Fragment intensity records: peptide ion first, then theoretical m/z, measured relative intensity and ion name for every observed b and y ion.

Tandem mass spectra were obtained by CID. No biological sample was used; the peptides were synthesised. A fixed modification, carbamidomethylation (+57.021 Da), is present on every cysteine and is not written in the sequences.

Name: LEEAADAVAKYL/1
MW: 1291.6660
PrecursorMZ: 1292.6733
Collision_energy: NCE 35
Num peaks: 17
423.260 2 y3
443.214 1 b4
494.297 3 y4
514.251 2 b5
593.366 3 y5
629.278 4 b6
664.403 9 y6
700.315 8 b7
779.430 3 y7
799.383 25 b8
850.467 2 y8
870.420 22 b9
921.504 4 y9
998.515 8 b10
1050.547 7 y10
1161.579 100 b11
1179.589 6 y11

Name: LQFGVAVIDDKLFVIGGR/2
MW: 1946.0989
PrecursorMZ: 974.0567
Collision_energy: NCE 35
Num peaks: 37
289.162 5 y3
389.218 3 b3
402.246 11 y4
446.240 4 b4
501.314 12 y5
502.798 3 y9^2+
545.308 6 b5
616.345 11 b6
648.383 26 y6
650.369 1 b12^2+
666.388 4 y12^2+
701.906 8 y13^2+
715.414 19 b7
751.440 7 y14^2+
761.467 23 y7
779.951 23 y15^2+
828.498 12 b8
829.979 4 b15^2+
853.485 55 y16^2+
889.562 39 y8
917.515 9 y17^2+
943.525 15 b9
1004.589 47 y9
1058.552 12 b10
1119.616 67 y10
1186.647 4 b11
1232.700 100 y11
1299.731 13 b12
1331.768 56 y12
1402.805 75 y13
1446.799 8 b13
1501.874 7 y14
1545.868 11 b14
1558.895 11 y15
1658.952 9 b15
1705.964 10 y16
1772.995 2 b17

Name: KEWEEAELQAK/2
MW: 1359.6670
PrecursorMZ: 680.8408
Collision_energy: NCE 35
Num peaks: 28
218.150 9 y2
258.145 9 b2
330.190 4 y6^2+
346.208 8 y3
351.658 5 b5^2+
387.177 1 b6^2+
394.711 4 y7^2+
444.224 8 b3
451.698 2 b7^2+
459.293 36 y4
508.240 5 b8^2+
552.272 5 y9^2+
572.269 5 b9^2+
573.267 14 b4
588.335 24 y5
607.788 5 b10^2+
616.793 6 y10^2+
659.372 55 y6
702.309 10 b5
773.346 14 b6
788.415 45 y7
902.389 36 b7
917.457 38 y8
1015.473 20 b8
1103.537 100 y9
1143.532 21 b9
1214.569 31 b10
1232.579 75 y10

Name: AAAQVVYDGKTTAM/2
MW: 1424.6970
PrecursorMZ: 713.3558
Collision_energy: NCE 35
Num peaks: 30
214.119 1 b3
221.095 7 y2
322.143 3 y3
342.177 8 b4
423.191 7 y4
441.246 36 b5
443.702 1 y8^2+
493.237 2 y9^2+
502.264 3 b10^2+
540.314 49 b6
551.286 9 y5
552.788 4 b11^2+
603.312 27 b12^2+
606.800 9 y11^2+
608.307 29 y6
638.830 68 b13^2+
642.319 19 y12^2+
677.837 11 y13^2+
703.377 31 b7
723.334 22 y7
818.404 21 b8
875.426 6 b9
886.398 100 y8
985.466 86 y9
1003.521 19 b10
1084.534 21 y10
1104.568 17 b11
1205.616 36 b12
1212.593 1 y11
1276.653 13 b13

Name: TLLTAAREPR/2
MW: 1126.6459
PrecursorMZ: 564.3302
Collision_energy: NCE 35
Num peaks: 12
175.119 6 y1
215.139 2 b2
272.172 71 y2
401.214 2 y3
428.748 1 b8^2+
457.264 2 y8^2+
500.308 2 b5
513.806 3 y9^2+
557.315 3 y4
727.446 5 b7
856.489 100 b8
953.541 2 b9

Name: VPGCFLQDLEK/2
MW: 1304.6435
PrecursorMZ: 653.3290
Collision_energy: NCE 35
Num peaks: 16
276.155 7 y2
389.239 5 y3
504.266 3 y4
526.758 2 y8^2+
603.795 100 y10^2+
632.325 4 y5
674.333 1 b6
745.409 5 y6
802.392 1 b7
892.477 8 y7
917.419 6 b8
1030.503 17 b9
1052.508 3 y8
1109.530 12 y9
1159.545 3 b10
1206.582 2 y10

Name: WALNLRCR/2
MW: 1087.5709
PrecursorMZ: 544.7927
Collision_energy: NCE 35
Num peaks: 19
175.119 30 y1
258.124 100 b2
302.671 9 y4^2+
335.150 65 y2
359.693 30 y5^2+
371.208 30 b3
377.722 4 b6^2+
416.235 91 y6^2+
451.753 83 y7^2+
457.737 22 b7^2+
485.251 22 b4
491.251 39 y3
598.335 17 b5
604.335 26 y4
718.378 35 y5
754.436 48 b6
831.462 26 y6
902.499 9 y7
914.466 48 b7

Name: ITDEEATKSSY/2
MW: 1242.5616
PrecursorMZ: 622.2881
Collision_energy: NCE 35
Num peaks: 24
182.081 22 y1
215.139 22 b2
269.113 38 y2
330.166 12 b3
356.145 27 y3
444.719 6 b8^2+
459.209 18 b4
484.240 66 y4
488.235 7 b9^2+
515.222 7 y9^2+
531.751 19 b10^2+
565.746 9 y10^2+
585.288 68 y5
588.251 37 b5
656.325 82 y6
659.288 31 b6
760.336 30 b7
785.368 46 y7
888.431 73 b8
914.410 23 y8
975.463 75 b9
1029.437 95 y9
1062.495 100 b10
1130.485 17 y10

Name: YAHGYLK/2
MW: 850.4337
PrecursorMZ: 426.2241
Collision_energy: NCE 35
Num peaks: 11
147.113 7 y1
235.108 9 b2
260.197 2 y2
309.174 100 y5^2+
344.692 12 y6^2+
372.167 15 b3
480.282 24 y4
592.251 5 b5
617.341 39 y5
688.378 8 y6
705.336 16 b6